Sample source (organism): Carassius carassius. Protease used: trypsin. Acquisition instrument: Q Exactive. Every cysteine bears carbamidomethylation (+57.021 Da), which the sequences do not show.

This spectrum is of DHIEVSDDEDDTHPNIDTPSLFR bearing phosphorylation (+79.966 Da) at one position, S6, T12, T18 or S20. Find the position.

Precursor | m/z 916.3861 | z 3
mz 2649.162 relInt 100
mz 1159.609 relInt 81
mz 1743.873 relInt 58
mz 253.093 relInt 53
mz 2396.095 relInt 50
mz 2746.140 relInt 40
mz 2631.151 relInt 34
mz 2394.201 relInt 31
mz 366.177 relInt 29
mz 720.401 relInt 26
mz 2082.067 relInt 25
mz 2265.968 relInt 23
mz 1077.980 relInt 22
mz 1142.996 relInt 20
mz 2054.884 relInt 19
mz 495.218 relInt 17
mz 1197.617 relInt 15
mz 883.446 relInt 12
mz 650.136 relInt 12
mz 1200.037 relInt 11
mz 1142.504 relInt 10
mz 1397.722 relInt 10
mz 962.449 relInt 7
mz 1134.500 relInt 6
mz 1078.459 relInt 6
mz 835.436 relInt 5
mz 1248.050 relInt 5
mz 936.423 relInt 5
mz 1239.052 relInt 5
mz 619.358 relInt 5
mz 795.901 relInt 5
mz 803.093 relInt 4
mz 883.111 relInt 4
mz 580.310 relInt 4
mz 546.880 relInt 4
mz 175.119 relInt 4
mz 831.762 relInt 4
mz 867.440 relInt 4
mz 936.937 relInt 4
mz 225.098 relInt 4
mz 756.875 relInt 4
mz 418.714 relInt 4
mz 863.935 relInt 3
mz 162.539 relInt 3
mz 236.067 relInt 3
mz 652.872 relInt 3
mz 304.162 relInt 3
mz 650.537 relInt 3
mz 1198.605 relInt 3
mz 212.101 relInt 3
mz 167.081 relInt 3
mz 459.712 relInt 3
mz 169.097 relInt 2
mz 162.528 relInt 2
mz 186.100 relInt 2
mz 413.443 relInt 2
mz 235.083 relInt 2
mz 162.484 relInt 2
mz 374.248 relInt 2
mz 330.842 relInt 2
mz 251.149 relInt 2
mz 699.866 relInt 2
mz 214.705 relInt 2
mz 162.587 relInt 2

The modified site is S6, giving DHIEVS[Phospho]DDEDDTHPNIDTPSLFR. Ion(s) y(13)^2+ at 756.875, y(16)^2+ at 936.423 and y(12) at 1397.722: match for S6, no match for T12. ion(s): y(6) at 720.401, y(10) at 1159.609 and y(12) at 1397.722 | fits: S6 | does not fit: T18. Localization to S6 is in line with y(6) at 720.401, y(10) at 1159.609 and y(12) at 1397.722; localization to S20 is not.

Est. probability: 0.99
Labelled peaks: {"y(10)": 1159.609, "b(2)": 253.093, "b(3)": 366.177, "y(6)": 720.401, "y(19)-H3PO4^2+": 1077.980, "y(20)-H3PO4^2+ isotope": 1142.996, "b(4)": 495.218, "y(20)-H3PO4^2+": 1142.504, "y(12)": 1397.722, "y(7)": 835.436, "y(21)^2+": 1248.050, "y(16)^2+": 936.423, "y(5)": 619.358, "y(10)^2+": 580.310, "y(1)": 175.119, "a(2)": 225.098, "y(13)^2+": 756.875, "b(2)-H2O": 235.083}